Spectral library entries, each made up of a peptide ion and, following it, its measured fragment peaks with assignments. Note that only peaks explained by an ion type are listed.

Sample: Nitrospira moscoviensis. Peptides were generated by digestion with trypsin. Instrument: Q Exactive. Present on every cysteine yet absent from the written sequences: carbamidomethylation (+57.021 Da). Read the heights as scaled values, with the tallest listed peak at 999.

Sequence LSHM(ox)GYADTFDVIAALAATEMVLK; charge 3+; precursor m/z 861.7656
-----
    1353.564,293 b12
    1255.505,378 b11 iso1
    1254.501,362 b11
    1190.500,215 b11-CH4SO
    1117.618,379 y11
    1046.588,354 y10
    975.553,430 y9
    891.364,280 b8
    791.428,754 y7
    720.396,345 y6
    705.302,251 b6
    677.295,311 b12++
    668.284,281 b12-H2O++
    627.756,999 b11++
    618.749,206 b11-H2O++
    490.303,354 y4
    364.148,242 int DTF
    359.265,225 y3
    327.202,215 int AALA
    263.102,213 int FD
    260.196,348 y2
    256.165,302 int IAA
    213.158,212 int VI
    185.127,374 int IA
-----
Posterior probability: 0.99

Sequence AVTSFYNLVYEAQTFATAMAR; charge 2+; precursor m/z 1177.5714
-----
    1848.890,144 y16
    1685.826,245 y15
    1571.781,158 y14
    1458.699,540 y13
    1359.631,999 y12
    1196.568,348 y11
    1067.525,413 y10
    996.487,180 y9
    896.447,78 b8
    879.425,50 b8-NH3
    868.428,161 y8
    767.383,128 y7
    766.338,53 b7-NH3
    620.314,196 y6
    549.279,129 y5
    488.248,102 b5-H2O
    448.231,105 y4
    425.178,51 int FYN
    391.196,94 int YNL
    377.195,88 y3
    341.181,130 b4-H2O
    336.156,53 int TSF
    318.144,128 int TSF-H2O
    311.137,48 int FY
    278.113,110 int YN
    272.160,72 b3
    254.148,47 b3-H2O
    246.154,76 y2
    175.118,161 y1
    171.112,120 b2
-----
Posterior probability: 0.99